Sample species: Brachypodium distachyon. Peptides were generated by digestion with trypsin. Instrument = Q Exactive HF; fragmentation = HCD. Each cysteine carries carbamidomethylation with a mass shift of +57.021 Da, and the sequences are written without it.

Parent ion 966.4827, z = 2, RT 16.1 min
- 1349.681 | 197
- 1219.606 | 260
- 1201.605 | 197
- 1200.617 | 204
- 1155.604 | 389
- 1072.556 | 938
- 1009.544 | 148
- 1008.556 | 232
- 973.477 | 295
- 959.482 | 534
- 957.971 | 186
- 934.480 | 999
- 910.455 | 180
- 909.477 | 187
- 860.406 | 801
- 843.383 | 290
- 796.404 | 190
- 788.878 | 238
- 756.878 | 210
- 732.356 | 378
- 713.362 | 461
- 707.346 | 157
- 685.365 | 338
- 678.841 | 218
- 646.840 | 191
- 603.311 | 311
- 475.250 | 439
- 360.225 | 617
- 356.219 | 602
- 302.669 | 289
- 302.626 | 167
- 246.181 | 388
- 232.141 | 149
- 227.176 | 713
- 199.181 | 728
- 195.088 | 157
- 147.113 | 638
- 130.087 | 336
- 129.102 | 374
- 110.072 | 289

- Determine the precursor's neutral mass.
  (m/z − 1.00728) × 2 = 1930.951 Da.

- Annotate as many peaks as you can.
  934.480 [prec-CH4SO++], 1072.556 [b9], 860.406 [b7], 199.181 [a2], 227.176 [b2], 147.113 [y1], 360.225 [y3], 356.219 [b3], 959.482 [y8], 713.362 [b6], 475.250 [y4], 1155.604 [y10-CH4SO], 246.181 [y2], 732.356 [y6], 129.102 [y1-H2O], 685.365 [a6], 130.087 [y1-NH3], 603.311 [y5], 973.477 [b8], 843.383 [y7-NH3], 110.072 [imm. H], 1219.606 [y10], 788.878 [y13++], 1008.556 [b9-CH4SO], 678.841 [y11++], 756.878 [y13-CH4SO++], 1200.617 [b10], 1201.605 [y10-H2O], 1349.681 [y12-CH4SO], 796.404 [b7-CH4SO], 957.971 [prec-NH3++], 195.088 [internal GH], 707.346 [y12++]

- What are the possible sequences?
  LLEYGHM[+15.9949]LVQEQDNVK
Certainty: 0.99